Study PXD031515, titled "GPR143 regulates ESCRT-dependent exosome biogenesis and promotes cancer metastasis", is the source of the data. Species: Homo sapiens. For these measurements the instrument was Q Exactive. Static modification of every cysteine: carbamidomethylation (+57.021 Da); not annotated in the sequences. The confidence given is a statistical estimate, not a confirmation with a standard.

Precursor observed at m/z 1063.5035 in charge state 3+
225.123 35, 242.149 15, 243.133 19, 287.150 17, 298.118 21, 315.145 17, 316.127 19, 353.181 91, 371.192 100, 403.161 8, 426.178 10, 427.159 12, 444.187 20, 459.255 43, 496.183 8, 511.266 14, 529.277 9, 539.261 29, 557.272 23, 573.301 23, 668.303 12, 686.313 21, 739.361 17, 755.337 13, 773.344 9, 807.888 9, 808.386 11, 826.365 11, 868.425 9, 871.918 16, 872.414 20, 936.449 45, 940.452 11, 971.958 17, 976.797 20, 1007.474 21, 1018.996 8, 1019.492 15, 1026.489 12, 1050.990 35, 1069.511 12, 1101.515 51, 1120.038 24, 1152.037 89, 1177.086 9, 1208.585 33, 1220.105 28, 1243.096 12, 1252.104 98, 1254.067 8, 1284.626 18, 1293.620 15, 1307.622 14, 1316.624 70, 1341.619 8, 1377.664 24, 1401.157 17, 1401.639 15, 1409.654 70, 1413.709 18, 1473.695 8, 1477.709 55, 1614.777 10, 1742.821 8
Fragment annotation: 225.123 b2-H2O; 242.149 internal-IQ; 243.133 b2; 287.150 y6++; 298.118 internal-WE-H2O; 315.145 internal-QW; 316.127 internal-WE; 353.181 b3-H2O; 371.192 b3; 403.161 internal-WES; 426.178 internal-QWE-H2O; 444.187 internal-QWE; 459.255 y5; 529.277 a4; 539.261 b4-H2O; 557.272 b4; 573.301 y6; 668.303 b5-H2O; 686.313 b5; 739.361 y14++; 755.337 b6-H2O; 773.344 b6; 807.888 y15++; 808.386 y15++ M+1; 868.425 b7-H2O; 871.918 y17++; 872.414 y17++ M+1; 936.449 y9; 971.958 y19++; 1007.474 y20++; 1018.996 y21-CH4SO++; 1019.492 y10-CH4SO; 1050.990 y21++; 1069.511 y22-CH4SO++; 1101.515 y22++; 1120.038 y23-CH4SO++; 1152.037 y23++; 1208.585 y24++; 1220.105 y25-CH4SO++; 1243.096 y25-H2O++; 1252.104 y25++; 1284.626 y26-CH4SO++; 1293.620 y12; 1307.622 y26-H2O++; 1316.624 y26++; 1377.664 y27-CH4SO++; 1401.157 y27-NH3++; 1401.639 y27-NH3++ M+1; 1409.654 y27++; 1413.709 y14-CH4SO; 1473.695 y28++; 1477.709 y14; 1614.777 y15; 1742.821 y17
Call: EIQWESLTTSAAEGAHPSPLM(ox)PHENPASGK
Certainty: 0.99
Mods: oxidation on M21; Formula: C137H210N38O48S; Protein: G-protein coupled receptor 143 (GPR143, P51810); Protein positions: 326-355; Organism: Homo sapiens; Neutral mass: 3187.489 Da